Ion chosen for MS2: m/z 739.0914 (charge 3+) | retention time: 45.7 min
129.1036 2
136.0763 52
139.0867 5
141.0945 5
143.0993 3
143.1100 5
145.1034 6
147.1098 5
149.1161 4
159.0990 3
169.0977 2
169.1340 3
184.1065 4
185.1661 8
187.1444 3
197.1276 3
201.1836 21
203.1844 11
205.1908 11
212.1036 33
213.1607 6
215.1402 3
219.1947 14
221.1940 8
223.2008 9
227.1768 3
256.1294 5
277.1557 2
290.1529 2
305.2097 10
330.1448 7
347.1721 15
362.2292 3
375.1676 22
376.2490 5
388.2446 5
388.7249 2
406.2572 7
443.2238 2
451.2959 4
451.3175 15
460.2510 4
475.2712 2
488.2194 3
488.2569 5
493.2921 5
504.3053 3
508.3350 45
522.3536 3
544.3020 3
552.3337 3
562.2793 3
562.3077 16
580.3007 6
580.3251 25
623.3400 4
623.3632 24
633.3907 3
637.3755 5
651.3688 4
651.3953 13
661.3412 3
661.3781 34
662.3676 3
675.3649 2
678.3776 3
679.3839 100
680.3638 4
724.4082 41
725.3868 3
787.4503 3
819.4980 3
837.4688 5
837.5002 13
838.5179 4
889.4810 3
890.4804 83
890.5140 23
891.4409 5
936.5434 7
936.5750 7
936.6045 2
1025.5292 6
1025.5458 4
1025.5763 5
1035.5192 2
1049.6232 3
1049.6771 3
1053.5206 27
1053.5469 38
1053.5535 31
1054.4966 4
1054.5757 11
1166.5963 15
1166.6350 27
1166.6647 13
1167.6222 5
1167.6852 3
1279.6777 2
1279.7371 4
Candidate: [iTRAQ8plex]-TSSVPNYLIVLTDGK[iTRAQ8plex] 99%
Modified residues: an iTRAQ 8-plex tag on the N-terminus and an iTRAQ 8-plex tag on K15 | Molecular formula: C86[13C]14H167N23[15N]2O30 | Mass error: -8.9 ppm | From protein: VWFA domain-containing protein (COL6A6, A0ABI7ZNB0) | Protein positions: 536-550 | Protein's organism: Felis catus | Precursor neutral mass: 2214.252 Da | Stretches of unproven order: P5-N6
Fragment annotation: 136.0763 is immonium Y, 169.1340 is VP-CO internal, 184.1065 is PN-CO internal, 185.1661 is IV-CO internal, 187.1444 is LT-CO internal, 197.1276 is VP internal, 212.1036 is PN internal, 213.1607 is IV internal, 215.1402 is LT internal, 227.1768 is LI internal, 277.1557 is YL internal, 305.2097 is tag ion, 375.1676 is PNY internal, 406.2572 is b1, 451.3175 is y1, 493.2921 is b2, 508.3350 is y2, 552.3337 is a3, 562.3077 is b3-H2O, 580.3251 is b3, 623.3632 is y3, 651.3953 is a4, 661.3781 is b4-H2O, 679.3839 is b4, 724.4082 is y4, 819.4980 is y5-H2O, 837.5002 is y5, 890.4804 is b6, 936.5750 is y6, 1053.5535 is b7, 1166.6350 is b8, 1279.7371 is b9

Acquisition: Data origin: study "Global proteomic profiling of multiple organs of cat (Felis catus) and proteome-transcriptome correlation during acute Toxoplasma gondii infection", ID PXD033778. The sample derives from Felis catus. Sample conditions: time: 7 days post-infection. Proteins were digested with trypsin. Spectra were acquired on TripleTOF 5600.